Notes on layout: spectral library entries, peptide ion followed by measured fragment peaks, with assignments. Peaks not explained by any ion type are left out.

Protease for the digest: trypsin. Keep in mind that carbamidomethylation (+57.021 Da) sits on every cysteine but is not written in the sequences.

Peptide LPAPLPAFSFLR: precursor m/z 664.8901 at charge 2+
120.08 76 Imm-F
141.10 289 PA-CO internal
169.10 412 PA internal
175.12 61 y1
183.15 709 a2
211.14 728 b2
254.19 24 a3
264.17 74 b3-H2O
266.15 100 PAP internal
282.18 208 b3
316.17 31 PAF internal
351.24 67 a4
379.23 143 b4
419.23 60 y7 2+
435.27 13 y3
464.32 57 a5
492.32 39 b5
522.31 45 y4
669.37 94 y5
740.41 84 y6
820.44 32 y7-NH3
837.46 999 y7
950.55 96 y8
1030.57 11 y9-NH3
1047.60 616 y9
1118.64 304 y10
Conf.: 99%

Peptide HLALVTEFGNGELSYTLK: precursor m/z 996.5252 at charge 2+
147.11 96 y1
185.13 57 LA internal
223.16 643 a2
242.19 19 y2-H2O
251.15 999 b2
260.20 74 y2
298.21 25 LAL internal
304.18 449 b3-H2O
322.19 393 b3
334.14 53 EFG internal
361.24 122 y3
407.28 108 a4
435.27 367 b4
506.35 119 a5
524.31 98 y4
534.34 329 b5
611.34 161 y5
617.38 23 b6-H2O
635.39 67 b6
724.43 120 y6
746.42 57 b7-H2O
764.43 93 b7
883.50 18 a8
910.49 73 y8
911.49 127 b8
1024.53 26 y9
1081.56 164 y10
1228.62 159 y11
1268.63 69 b12
1357.65 76 y12
1381.71 49 b13
1440.70 26 y13-H2O
1450.72 26 b14-H2O
1458.71 345 y13
1539.77 19 y14-H2O
1557.78 191 y14
1670.86 119 y15
1723.89 22 y16-H2O
1741.90 316 y16
1854.98 24 y17
Conf.: 99%